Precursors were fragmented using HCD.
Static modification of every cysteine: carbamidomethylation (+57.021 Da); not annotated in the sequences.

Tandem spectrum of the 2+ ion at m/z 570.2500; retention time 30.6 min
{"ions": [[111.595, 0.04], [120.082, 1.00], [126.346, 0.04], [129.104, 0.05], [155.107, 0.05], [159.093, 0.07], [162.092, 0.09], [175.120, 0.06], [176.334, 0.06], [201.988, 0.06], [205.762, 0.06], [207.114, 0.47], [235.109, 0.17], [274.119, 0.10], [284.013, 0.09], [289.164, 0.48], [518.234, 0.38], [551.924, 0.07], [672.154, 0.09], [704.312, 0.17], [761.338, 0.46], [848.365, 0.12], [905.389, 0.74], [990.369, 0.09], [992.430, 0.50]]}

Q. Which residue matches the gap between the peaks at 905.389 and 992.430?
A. The two peaks differ by 87.041; this matches serine (S), residue mass 87.032.

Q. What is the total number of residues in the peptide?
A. It has 10 residues.

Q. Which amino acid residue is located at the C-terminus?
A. It is arginine (R).

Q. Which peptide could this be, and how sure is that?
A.
  FSGSGWNDNR, probability 99%

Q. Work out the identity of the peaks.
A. {"120.082": "immonium F", "159.093": "immonium W", "175.120": "y1", "207.114": "a2", "235.109": "b2", "274.119": "b3-H2O", "289.164": "y2", "518.234": "y4", "704.312": "y5", "761.338": "y6", "848.365": "y7", "905.389": "y8", "992.430": "y9"}